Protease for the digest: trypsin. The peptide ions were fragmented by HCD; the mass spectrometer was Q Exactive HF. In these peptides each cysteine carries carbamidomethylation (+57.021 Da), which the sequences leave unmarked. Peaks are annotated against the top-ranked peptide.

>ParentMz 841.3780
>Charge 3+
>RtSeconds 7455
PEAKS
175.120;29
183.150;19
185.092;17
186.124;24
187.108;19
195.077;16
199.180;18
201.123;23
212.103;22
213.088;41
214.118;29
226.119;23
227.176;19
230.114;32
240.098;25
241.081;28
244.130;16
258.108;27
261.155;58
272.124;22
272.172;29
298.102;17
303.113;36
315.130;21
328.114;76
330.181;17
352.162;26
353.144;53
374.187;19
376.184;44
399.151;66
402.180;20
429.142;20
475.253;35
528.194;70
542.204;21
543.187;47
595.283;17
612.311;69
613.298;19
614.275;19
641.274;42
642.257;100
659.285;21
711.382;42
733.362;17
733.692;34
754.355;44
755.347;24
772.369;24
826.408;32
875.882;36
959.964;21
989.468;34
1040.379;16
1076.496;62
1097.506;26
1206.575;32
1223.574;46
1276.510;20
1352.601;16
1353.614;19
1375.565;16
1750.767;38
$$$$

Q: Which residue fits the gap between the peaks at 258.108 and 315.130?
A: The spacing of 57.022 matches glycine (G), whose residue mass is 57.021.

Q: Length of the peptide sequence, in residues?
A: Residue count: 22.

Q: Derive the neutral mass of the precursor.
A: In daltons, 2521.112, from (m/z − 1.00728) × 3.

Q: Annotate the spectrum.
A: 185.092 = internal PD-CO, 186.124 = internal NV-CO, 213.088 = internal PD, 214.118 = internal NV, 230.114 = a2, 240.098 = b2-H2O, 241.081 = b2-NH3, 244.130 = y2-NH3, 258.108 = b2, 261.155 = y2, 298.102 = b3-NH3, 303.113 = internal GMN, 315.130 = b3, 328.114 = internal PDD, 352.162 = internal DVH, 376.184 = y3, 399.151 = internal PDDA, 402.180 = internal GMNV, 429.142 = b4-NH3, 475.253 = y4, 528.194 = internal PDDAE, 542.204 = b5-H2O, 543.187 = b5-NH3, 595.283 = y5-NH3, 612.311 = y5, 641.274 = b6-H2O, 642.257 = b6-NH3, 659.285 = b6, 711.382 = y6, 754.355 = b7-H2O, 755.347 = b7-NH3, 772.369 = b7, 826.408 = y7, 875.882 = y15(2+), 989.468 = y8, 1076.496 = y9, 1223.574 = y10, 1352.601 = y11, 1353.614 = y11 iso1, 1750.767 = y15

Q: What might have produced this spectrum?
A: {"QEGMNVIPDDAEFSYDVHVDNK": 0.99}

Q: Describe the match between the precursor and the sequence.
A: We calculate m/z 841.3762, so the error is +2.2 ppm.

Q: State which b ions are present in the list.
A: b2, b3, b6 and b7.

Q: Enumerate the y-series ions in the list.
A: y2, y3, y4, y5, y6, y7, y8, y9, y10, y11 and y15.

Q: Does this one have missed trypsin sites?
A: No, none.